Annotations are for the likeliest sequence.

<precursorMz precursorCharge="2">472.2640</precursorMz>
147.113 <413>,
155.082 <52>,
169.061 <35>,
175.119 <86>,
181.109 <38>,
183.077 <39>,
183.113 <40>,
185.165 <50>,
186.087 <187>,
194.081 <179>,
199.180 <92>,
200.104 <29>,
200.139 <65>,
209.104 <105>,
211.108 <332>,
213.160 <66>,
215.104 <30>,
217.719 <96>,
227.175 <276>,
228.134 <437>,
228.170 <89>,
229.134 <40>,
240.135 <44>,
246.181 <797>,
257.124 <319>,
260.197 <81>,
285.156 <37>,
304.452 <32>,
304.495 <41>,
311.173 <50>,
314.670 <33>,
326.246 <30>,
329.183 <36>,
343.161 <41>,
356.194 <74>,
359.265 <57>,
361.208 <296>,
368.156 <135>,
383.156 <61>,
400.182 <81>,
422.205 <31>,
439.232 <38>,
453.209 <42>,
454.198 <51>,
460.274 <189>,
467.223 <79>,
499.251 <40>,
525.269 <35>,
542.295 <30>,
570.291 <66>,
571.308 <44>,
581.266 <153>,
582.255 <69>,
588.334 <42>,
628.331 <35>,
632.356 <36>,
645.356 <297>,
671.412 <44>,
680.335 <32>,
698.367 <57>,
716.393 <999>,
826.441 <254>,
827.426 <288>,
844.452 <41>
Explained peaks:
ion	m/z
y1	147.113
y2	246.181
y3	361.208
y4	460.274
y5	588.334
y6	645.356
y7	716.393
y8	844.452
b2	228.134
b4	356.194
y2-H2O	228.170
y5-NH3	571.308
y6-NH3	628.331
y6-NH3²⁺	314.670
y8-H2O	826.441
y8-NH3	827.426
b2-NH3	211.108
b5-NH3	467.223
b7-H2O	680.335
a2	200.139
internal GQ	186.087
internal QA	200.104
internal VD	215.104
internal QAG	257.124
internal GQV	285.156
internal QVD	343.161
internal GQVD	400.182
Interpretation: VQAGQVDVK
Estimated confidence: 99%
Other candidates: n/a
Mods: none
Chemical formula: C40H70N12O14
Monoisotopic mass: 942.5134 Da
Precursor mass error: +0.0 ppm
Share of listed intensity explained: 69%
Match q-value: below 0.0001
From protein: Protein AHNAK2 (AHNAK2, Q8IVF2)
Protein's organism: Homo sapiens
Precursor neutral mass: 942.513 Da

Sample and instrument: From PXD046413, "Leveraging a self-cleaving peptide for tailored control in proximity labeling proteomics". The sample comes from Homo sapiens. Recorded for this sample: material: cells; extract: streptavidin pull-down of biotinylated proteins. The digesting enzyme was trypsin. The experiment used Q Exactive HF as its mass spectrometer. Peaks come from MaxQuant's processed lists, in which most multiply charged fragments are given as 1+.